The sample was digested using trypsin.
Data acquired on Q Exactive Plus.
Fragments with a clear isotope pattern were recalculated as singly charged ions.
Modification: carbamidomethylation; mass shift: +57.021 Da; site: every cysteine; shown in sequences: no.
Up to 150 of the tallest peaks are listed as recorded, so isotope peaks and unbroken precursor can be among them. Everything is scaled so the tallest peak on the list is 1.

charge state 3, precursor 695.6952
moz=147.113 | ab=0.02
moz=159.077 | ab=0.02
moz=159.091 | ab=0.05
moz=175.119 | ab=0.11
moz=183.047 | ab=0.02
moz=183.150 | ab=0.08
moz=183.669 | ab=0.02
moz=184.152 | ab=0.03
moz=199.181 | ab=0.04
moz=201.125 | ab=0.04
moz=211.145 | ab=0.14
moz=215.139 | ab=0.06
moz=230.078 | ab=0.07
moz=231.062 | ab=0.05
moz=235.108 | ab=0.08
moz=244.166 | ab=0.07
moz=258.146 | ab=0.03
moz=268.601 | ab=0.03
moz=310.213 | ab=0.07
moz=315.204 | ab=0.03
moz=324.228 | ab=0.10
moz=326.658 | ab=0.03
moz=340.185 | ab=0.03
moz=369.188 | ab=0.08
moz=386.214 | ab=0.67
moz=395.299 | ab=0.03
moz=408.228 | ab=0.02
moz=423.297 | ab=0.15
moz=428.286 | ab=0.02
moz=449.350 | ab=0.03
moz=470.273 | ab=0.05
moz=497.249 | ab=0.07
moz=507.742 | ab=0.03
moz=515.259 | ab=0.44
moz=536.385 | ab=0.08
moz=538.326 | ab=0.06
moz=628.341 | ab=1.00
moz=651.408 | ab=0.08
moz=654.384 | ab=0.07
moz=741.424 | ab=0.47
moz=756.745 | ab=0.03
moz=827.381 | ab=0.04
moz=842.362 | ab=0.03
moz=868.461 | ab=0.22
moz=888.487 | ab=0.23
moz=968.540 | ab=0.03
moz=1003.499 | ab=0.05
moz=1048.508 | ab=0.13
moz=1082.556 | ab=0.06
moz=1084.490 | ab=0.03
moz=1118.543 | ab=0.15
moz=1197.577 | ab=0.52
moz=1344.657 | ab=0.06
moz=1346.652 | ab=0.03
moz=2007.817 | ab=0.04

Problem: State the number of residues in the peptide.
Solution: It contains 18 residues.

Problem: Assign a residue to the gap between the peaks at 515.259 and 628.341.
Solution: It works out to 113.082, which fits leucine or isoleucine (L/I) (residue mass 113.084).

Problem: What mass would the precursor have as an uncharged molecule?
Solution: It is 2084.064 Da, since (m/z − 1.00728) × 3 gives that value.

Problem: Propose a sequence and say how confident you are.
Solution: LPLVIDCGVDDFLIEPNR (confidence 99%)

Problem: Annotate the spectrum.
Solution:
175.119 y1
386.214 y3
515.259 y4
628.341 y5
741.424 y6
888.487 y7
1118.543 y9
211.145 b2
324.228 b3
423.297 b4
536.385 b5
651.408 b6
868.461 b8
1082.556 b10
1197.577 b11
1344.657 b12
369.188 y3-NH3
497.249 y4-H2O
183.150 a2
395.299 a4
231.062 int(DD)
310.213 int(PLV)
340.185 int(IEP)
538.326 int(PLVID)
184.152 a2 isotope

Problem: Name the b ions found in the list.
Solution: b2, b3, b4, b5, b6, b8, b10, b11 and b12.

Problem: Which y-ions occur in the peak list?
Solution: y1, y3, y4, y5, y6, y7 and y9.

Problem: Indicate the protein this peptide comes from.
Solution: S-formylglutathione hydrolase FrmB (SAMN05444388_10587, A0A1M5NPV1), residues 221 to 238.

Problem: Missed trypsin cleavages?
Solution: No missed cleavages.